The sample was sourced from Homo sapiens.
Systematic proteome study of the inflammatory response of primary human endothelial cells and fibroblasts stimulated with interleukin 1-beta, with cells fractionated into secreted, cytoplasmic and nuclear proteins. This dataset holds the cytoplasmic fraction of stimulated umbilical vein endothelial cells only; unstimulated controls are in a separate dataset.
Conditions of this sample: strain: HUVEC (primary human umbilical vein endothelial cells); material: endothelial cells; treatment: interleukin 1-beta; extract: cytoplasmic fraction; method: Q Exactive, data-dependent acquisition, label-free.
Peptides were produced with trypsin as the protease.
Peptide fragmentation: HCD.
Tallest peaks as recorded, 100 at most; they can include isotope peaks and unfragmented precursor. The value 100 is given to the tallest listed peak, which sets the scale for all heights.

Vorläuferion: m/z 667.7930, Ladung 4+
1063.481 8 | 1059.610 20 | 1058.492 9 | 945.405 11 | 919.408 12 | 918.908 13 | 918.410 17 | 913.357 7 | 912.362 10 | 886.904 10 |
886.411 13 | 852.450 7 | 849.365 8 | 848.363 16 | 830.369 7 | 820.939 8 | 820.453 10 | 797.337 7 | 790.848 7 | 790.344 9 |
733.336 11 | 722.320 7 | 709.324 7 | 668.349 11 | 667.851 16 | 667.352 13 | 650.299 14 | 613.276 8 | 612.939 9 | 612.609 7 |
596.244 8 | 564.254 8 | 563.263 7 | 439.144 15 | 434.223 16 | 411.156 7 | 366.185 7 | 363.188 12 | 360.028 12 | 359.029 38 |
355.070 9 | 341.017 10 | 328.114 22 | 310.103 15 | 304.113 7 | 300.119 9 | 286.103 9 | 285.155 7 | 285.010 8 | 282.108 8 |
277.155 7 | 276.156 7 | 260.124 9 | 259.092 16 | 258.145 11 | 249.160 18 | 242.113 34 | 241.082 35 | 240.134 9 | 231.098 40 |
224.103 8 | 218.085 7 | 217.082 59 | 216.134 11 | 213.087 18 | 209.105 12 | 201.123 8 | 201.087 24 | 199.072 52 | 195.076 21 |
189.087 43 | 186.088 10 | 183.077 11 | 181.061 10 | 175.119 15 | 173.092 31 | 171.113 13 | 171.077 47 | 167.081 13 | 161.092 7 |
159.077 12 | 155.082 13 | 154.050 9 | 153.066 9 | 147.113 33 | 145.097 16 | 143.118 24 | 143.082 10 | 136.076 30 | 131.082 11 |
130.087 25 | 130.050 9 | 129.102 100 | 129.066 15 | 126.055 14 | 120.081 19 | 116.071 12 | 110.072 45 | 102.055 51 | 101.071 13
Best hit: EESESTAVGQAHSDISKDM[Oxidation]SEASEK, very high
Elemental formula: C105H170N30O49S | Theoretical neutral mass: 2667.1454 Da | Matched intensity: 45% | Bonds covered: 12 of 24 | Neutral mass: 2667.143 Da
Marked peaks: 101.07: imm(Q); 102.06: a1; 110.07: imm(H); 129.10: y1-18; 130.09: y1-17; 147.11: y1; 173.09: y3-18^2; 209.11: y4-17^2; 231.10: a2; 241.08: b2-18; 242.11: int(STA-18); 258.15: y2-18; 259.09: b2; 260.12: int(STA); 276.16: y2; 285.16: int(VGQ); 286.10: int(SES-18); 304.11: int(SES); 328.11: b3-18; 363.19: y3; 434.22: y4; 563.26: y5; 564.25: y10^2; 612.61: y17^3; 612.94: y17^3 iso1; 613.28: y17^3 iso2; 650.30: y6; 733.34: y7-64; 790.34: y14^2; 790.85: y14^2 iso1; 797.34: y7; 848.36: y8-64; 849.37: y8-64 iso1; 886.41: y17-64^2; 886.90: y17-64^2 iso1; 912.36: y8; 913.36: y8 iso1; 918.41: y17^2; 918.91: y17^2 iso1; 919.41: y17^2 iso2